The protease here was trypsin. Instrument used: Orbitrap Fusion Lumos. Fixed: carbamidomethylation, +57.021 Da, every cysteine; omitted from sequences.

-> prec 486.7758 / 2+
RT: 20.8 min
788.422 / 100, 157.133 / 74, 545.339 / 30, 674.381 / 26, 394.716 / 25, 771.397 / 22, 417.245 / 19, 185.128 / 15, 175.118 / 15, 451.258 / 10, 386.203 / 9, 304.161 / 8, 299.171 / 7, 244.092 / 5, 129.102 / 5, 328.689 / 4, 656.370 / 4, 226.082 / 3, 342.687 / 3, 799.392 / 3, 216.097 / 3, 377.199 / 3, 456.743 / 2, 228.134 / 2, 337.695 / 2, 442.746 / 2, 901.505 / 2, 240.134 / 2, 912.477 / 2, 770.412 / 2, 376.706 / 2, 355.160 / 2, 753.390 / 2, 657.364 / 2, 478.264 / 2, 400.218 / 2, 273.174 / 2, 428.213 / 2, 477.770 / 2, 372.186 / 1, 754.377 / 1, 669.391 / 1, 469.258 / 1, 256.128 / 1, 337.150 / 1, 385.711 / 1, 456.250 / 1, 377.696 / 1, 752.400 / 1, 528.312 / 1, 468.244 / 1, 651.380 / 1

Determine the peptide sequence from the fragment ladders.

The precursor sits at m/z 486.7758 with charge 2+, so the neutral mass is 971.537 Da.

y ions read from the C-terminal end; the starting point is water plus a proton (19.018):
y1 175.118: +156.100 = R
y2 304.161: +129.043 = E
y3 417.245: +113.084 = L/I
y4 545.339: +128.094 = K
y5 674.381: +129.042 = E
y6 788.422: +114.041 = N
y7 901.505: +113.083 = L/I
MH+ minus the last y ion: 71.04 = A

Starting from a proton (1.007), the b series reads from the N-terminus:
b2 185.128: +184.121 = a mass that would fit A + L/I
b3 299.171: +114.043 = N
b4 428.213: +129.042 = E
b6 669.391: +241.178 = a mass that would fit K + L/I
Taking water and the last b ion from MH+ leaves 285.14 = a mass that would fit E + R, or V + W

Result: AINEKIER, 971.540 Da (calculated). Note that the steps do not separate L from I.

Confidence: 0.99
Fragment ions: {"157.133": "a2", "175.118": "y1", "185.128": "b2", "216.097": "internal NE-CO", "226.082": "internal NE-H2O", "228.134": "internal IN", "244.092": "internal NE", "273.174": "y4²⁺", "299.171": "b3", "304.161": "y2", "328.689": "y5-H2O²⁺", "337.695": "y5²⁺", "372.186": "internal NEK", "385.711": "y6-H2O²⁺", "386.203": "y6-NH3²⁺", "394.716": "y6²⁺", "400.218": "y3-NH3", "417.245": "y3", "428.213": "b4", "442.746": "y7-NH3²⁺", "451.258": "y7²⁺", "477.770": "precursor-H2O²⁺", "478.264": "precursor-NH3²⁺", "528.312": "y4-NH3", "545.339": "y4", "651.380": "b6-H2O", "656.370": "y5-H2O", "669.391": "b6", "674.381": "y5", "770.412": "y6-H2O", "771.397": "y6-NH3", "788.422": "y6", "901.505": "y7"}